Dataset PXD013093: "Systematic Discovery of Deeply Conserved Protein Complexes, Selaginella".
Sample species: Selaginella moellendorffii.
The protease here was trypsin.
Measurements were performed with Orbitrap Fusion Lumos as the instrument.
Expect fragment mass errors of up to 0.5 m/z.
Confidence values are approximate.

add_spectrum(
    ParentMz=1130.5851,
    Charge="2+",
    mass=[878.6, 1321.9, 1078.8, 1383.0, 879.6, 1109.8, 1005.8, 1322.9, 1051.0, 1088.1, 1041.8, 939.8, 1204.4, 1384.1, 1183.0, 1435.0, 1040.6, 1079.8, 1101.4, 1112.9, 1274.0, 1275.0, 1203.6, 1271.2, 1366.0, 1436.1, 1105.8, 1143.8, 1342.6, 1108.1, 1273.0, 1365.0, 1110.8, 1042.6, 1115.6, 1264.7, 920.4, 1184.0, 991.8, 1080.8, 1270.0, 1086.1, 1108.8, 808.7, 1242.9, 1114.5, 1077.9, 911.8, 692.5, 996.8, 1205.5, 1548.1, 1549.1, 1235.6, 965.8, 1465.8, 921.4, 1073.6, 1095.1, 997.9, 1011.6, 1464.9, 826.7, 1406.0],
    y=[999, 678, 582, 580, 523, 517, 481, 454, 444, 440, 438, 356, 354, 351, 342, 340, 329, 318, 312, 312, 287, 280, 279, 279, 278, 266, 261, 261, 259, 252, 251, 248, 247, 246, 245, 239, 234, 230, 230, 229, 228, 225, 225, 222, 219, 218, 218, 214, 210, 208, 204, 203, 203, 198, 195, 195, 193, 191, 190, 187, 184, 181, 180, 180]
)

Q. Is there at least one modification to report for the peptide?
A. No.

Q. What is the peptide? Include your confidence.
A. LKENLDILGWSIPDEDFQK (strong, 90%)

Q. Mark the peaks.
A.
878.6: y_7
991.8: y_8
1078.8: y_9
1264.7: y_10
1321.9: y_11
1435.0: y_12
1548.1: y_13
826.7: b_7
939.8: b_8
996.8: b_9
1183.0: b_10
1270.0: b_11
1383.0: b_12
920.4: b_16^2
808.7: b_7-H2O
1365.0: b_12-H2O
1366.0: b_12-NH3
911.8: a_8
879.6: y_7+i
1079.8: y_9+i
1184.0: b_10+i
1322.9: y_11+i
1384.1: b_12+i
1436.1: y_12+i
1549.1: y_13+i

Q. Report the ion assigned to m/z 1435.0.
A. What appears at m/z 1435.0 is y_12, namely the last 12 residues (LGWSIPDEDFQK), charge 1+.

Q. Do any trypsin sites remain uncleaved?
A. Number missed: 1, directly after K2.

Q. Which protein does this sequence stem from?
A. NADP-dependent oxidoreductase domain-containing protein (SELMODRAFT_270969, D8RMY0), residues 272 to 290; the same sequence is also encoded elsewhere (other genes: 1).